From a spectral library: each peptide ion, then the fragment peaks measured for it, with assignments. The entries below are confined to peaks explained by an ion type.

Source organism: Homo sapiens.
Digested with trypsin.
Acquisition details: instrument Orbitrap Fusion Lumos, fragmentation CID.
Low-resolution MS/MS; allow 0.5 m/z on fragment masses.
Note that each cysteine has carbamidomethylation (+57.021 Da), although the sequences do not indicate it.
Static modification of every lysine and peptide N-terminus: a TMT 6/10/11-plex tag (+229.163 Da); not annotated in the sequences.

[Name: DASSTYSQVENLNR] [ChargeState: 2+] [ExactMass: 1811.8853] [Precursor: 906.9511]
mz	Abund	Annotation
345.2	905	b1+
388.3	255	a2+
416.3	396	b2+
499.3	197	y4-NH3+
503.3	450	b3+
516.4	999	y4+
517.4	452	y4+ iso1
590.4	382	b4+
591.4	174	b4+ iso1
645.4	392	y5+
646.4	175	y5+ iso1
673.4	327	b5-H2O+
691.5	532	b5+
692.4	261	b5+ iso1
744.5	315	y6+
836.5	276	b6-H2O+
854.5	646	b6+
872.6	208	y7+
941.5	298	b7+
942.5	388	y8-NH3+
959.6	678	y8+
1051.5	180	b8-H2O+
1052.6	292	b8-NH3+
1069.5	497	b8+
1122.6	341	y9+
1168.7	492	b9+
1223.7	252	y10+
1297.7	588	b10+
1310.7	293	y11+
1397.7	306	y12+
1468.9	384	y13+
1638.8	302	b13+
Match confidence: 0.99